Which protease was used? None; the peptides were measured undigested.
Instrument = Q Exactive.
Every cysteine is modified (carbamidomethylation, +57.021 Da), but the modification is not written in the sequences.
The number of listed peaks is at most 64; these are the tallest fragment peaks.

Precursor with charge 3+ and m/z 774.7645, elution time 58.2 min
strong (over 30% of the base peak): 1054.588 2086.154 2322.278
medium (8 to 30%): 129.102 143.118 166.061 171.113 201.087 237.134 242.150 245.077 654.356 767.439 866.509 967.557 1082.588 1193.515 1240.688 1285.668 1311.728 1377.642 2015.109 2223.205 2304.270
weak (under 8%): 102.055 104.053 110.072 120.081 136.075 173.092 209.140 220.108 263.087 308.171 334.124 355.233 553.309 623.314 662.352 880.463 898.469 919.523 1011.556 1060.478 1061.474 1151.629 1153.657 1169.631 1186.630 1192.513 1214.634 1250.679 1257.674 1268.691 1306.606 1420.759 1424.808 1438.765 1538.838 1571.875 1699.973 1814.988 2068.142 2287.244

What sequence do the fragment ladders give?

In neutral form, the 3+ precursor at m/z 774.7645 has a mass of 2321.272 Da.

y ions read from the C-terminal end; the starting point is water plus a proton (19.018):
y? 553.309: +534.291 = a gap that this step does not resolve
y? 654.356: +101.047 = T
y? 767.439: +113.083 = L/I
y? 866.509: +99.070 = V
y? 967.557: +101.048 = T
y? 1054.588: +87.031 = S
y? 1153.657: +99.069 = V
y? 1240.688: +87.031 = S
y? 1311.728: +71.040 = A
y? 1424.808: +113.080 = L/I
y? 1571.875: +147.067 = F
y? 1699.973: +128.098 = K
y? 1814.988: +115.015 = D
y? 2015.109: +200.121 = tentatively L/I + S, or T + V, order unknown
y? 2086.154: +71.045 = A
y? 2223.205: +137.051 = H
From the last y ion up to MH+: 99.07 = V

b series (read from the N-terminus; start 1.007, a proton):
b2 237.134: +236.127 = tentatively H + V, order unknown
b3 308.171: +71.037 = A
b? 623.314: +315.143 = a gap that this step does not resolve
b? 898.469: +275.155 = tentatively F + K, order unknown
b? 1011.556: +113.087 = L/I
b? 1082.588: +71.032 = A
b? 1169.631: +87.043 = S
b? 1268.691: +99.060 = V

Putting the steps together: VHA<200.121>DKFLASVSTVLT<534.291>. This is not a full sequence. Leu and Ile weigh the same, so both are written L.

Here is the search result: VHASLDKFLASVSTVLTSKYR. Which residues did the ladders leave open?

200.121 = SL (calculated 200.116)
534.291 = SKYR (calculated 534.291)
Total: 2321.274 Da calculated, 2321.272 Da from the precursor.

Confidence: 99%
Interpreted peaks: {"H immonium": 110.072, "F immonium": 120.081, "Y immonium": 136.075, "a2": 209.140, "b2": 237.134, "b3": 308.171, "y4": 553.309, "b6": 623.314, "y5": 654.356, "y6": 767.439, "y7": 866.509, "b8-H2O": 880.463, "b8": 898.469, "y8": 967.557, "b9": 1011.556, "y9": 1054.588, "b10": 1082.588, "b11-H2O": 1151.629, "y10": 1153.657, "b11": 1169.631, "y11": 1240.688, "b12-H2O": 1250.679, "b12": 1268.691, "y12": 1311.728, "y13": 1424.808, "b14-H2O": 1438.765, "y14": 1571.875, "y15": 1699.973, "y16": 1814.988, "y18": 2015.109, "y19-H2O": 2068.142, "y19": 2086.154, "y20": 2223.205, "precursor": 2322.278}
Likely interfering peptide: AVALMYRLYMAED/2 at m/z 773.38, with b2 171.113, b3 242.150, y2 263.087, y3 334.124, b4 355.233, y8 1060.478